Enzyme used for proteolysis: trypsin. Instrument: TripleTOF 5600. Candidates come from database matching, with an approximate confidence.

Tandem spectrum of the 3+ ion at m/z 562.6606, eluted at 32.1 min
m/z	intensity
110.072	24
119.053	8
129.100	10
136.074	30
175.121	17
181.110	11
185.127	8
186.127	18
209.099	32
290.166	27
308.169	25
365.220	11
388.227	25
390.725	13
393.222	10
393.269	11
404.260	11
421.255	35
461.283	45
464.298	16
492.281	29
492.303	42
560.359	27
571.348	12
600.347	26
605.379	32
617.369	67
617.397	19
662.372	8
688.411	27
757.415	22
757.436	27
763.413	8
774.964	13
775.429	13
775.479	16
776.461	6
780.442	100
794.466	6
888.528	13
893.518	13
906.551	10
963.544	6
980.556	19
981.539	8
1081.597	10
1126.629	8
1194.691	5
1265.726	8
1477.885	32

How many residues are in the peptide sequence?
It contains 16 residues.

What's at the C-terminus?
The residue is arginine (R).

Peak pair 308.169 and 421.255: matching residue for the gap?
The interval measures 113.086 and matches leucine or isoleucine (L/I), residue mass 113.084.

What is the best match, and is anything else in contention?
HAVIALTSIYGVGKTR (confident, 99%)

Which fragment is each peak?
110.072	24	Imm-H
119.053	8	unassigned
129.100	10	unassigned
136.074	30	Imm-Y
175.121	17	y1
181.110	11	a2
185.127	8	unassigned
186.127	18	unassigned
209.099	32	b2
290.166	27	b3-H2O
308.169	25	b3
365.220	11	unassigned
388.227	25	b8-H2O++
390.725	13	y7++
393.222	10	unassigned
393.269	11	unassigned
404.260	11	y3
421.255	35	b4
461.283	45	y4
464.298	16	unassigned
492.281	29	unassigned
492.303	42	unassigned
560.359	27	y5
571.348	12	unassigned
600.347	26	y6-NH3
605.379	32	b6
617.369	67	y6
617.397	19	unassigned
662.372	8	unassigned
688.411	27	b7-H2O
757.415	22	unassigned
757.436	27	unassigned
763.413	8	y7-NH3
774.964	13	y15++
775.429	13	unassigned
775.479	16	unassigned
776.461	6	unassigned
780.442	100	y7
794.466	6	unassigned
888.528	13	b9-H2O
893.518	13	y8
906.551	10	b9
963.544	6	y9-NH3
980.556	19	y9
981.539	8	unassigned
1081.597	10	y10
1126.629	8	b11
1194.691	5	y11
1265.726	8	y12
1477.885	32	y14